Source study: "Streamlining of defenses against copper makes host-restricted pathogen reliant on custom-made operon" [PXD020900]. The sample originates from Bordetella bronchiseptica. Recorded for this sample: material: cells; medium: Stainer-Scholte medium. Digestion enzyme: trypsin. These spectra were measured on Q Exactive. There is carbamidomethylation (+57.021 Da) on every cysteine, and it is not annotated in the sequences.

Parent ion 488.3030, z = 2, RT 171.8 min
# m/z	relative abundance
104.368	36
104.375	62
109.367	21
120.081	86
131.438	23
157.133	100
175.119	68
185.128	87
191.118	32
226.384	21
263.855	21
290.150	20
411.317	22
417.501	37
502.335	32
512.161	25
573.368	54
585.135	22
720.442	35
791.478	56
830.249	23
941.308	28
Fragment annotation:
175.119: y1 +R
502.335: y4 +ITL
573.368: y5 +A
720.442: y6 +F
791.478: y7 +A
185.128: b2 +LA
157.133: a2
290.150: internal AAF
120.081: imm F
Rank 1: LAAFAITLR
Confidence: secure
Next best: -
Mods: none | Molecular formula: C46H78N12O11 | Calculated monoisotopic mass: 974.5913 Da | Error: +0.1 ppm | Explained intensity: 59% | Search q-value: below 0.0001 | Protein match: NADH-quinone oxidoreductase subunit N (nuoN, A0ABR4RKY0) | Position in protein: 253-261 | Organism: Bordetella bronchiseptica